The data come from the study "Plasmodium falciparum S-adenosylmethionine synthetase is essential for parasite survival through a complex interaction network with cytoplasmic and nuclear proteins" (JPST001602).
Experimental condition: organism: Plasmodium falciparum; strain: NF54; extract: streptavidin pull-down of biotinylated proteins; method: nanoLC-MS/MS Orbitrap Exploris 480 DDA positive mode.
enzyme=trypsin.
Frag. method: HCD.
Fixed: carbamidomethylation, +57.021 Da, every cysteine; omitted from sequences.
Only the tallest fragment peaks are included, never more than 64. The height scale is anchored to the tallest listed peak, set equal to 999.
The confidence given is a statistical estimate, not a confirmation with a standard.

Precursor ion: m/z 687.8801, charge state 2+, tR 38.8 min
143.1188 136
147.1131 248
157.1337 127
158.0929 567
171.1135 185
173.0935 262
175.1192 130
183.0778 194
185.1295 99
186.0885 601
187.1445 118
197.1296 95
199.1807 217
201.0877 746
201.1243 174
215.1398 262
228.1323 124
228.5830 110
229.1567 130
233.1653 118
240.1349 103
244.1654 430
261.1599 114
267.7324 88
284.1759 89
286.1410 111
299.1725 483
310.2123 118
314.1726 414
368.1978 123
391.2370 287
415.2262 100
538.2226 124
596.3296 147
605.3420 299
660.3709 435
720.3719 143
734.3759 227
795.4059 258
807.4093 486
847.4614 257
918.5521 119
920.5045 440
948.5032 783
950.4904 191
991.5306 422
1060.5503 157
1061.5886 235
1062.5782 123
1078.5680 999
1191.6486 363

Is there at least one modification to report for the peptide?
No modifications to list.

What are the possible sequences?
  EALITLEVDFPK 0.99

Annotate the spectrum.
* 147.11 = y1 +K
* 244.17 = y2 +P
* 391.24 = y3 +F
* 734.38 = y6 +EVD
* 847.46 = y7 +L
* 948.50 = y8 +T
* 1061.59 = y9 +I
* 201.09 = b2 +EA
* 314.17 = b3 +L
* 415.23 = y7-H2O²⁺
* 183.08 = b2-H2O
* 173.09 = a2

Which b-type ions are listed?
b2 and b3.